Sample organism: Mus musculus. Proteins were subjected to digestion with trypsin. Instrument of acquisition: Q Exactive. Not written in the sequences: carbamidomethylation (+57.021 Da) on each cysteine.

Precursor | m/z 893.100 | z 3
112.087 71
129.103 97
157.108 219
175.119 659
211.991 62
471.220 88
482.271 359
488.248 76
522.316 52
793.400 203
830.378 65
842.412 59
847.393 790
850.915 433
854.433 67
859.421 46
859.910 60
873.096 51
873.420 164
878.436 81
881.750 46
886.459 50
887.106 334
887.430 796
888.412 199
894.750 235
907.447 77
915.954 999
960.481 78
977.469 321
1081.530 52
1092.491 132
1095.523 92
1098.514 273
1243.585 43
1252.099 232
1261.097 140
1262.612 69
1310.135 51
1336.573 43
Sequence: RPIDSYDLPKREDDTSGMLPTDR
How sure: strong, 90%
Calculated mass: 2676.2813 Da; Explained intensity: 83%; Cleavages seen: 9 of 22; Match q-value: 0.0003; Source protein: LIM domain only 7 (Lmo7, A0AAQ4VMW3); Protein's organism: Mus musculus; Order not shown by the fragments: P2-D4, S5-D7, P9-R11, E12-D13, T15-L19, P20-D22
What each peak is: 175.12 y1 +R | 488.25 y4 +PTD | 977.47 y9 | 1092.49 y10 +D | 1336.57 y12 +ED | 859.42 y15++ +PKR | 915.95 y16++ +L | 1098.51 y19++ +SYD | 1261.10 y22++ +PID | 482.27 b4 | 847.39 b7 +SYD | 960.48 b8 +L | 793.40 b13++ | 850.92 b14++ +D | 1095.52 b19++ | 1252.10 b22++ +PTD | 157.11 y1-H2O | 471.22 y4-NH3 | 907.45 y16-NH3++ | 830.38 b7-NH3 | 842.41 b14-NH3++ | 1243.59 b22-NH3++ | 887.11 p-H2O+++ | 887.43 p-NH3+++ | 112.09 imm(R-NH3)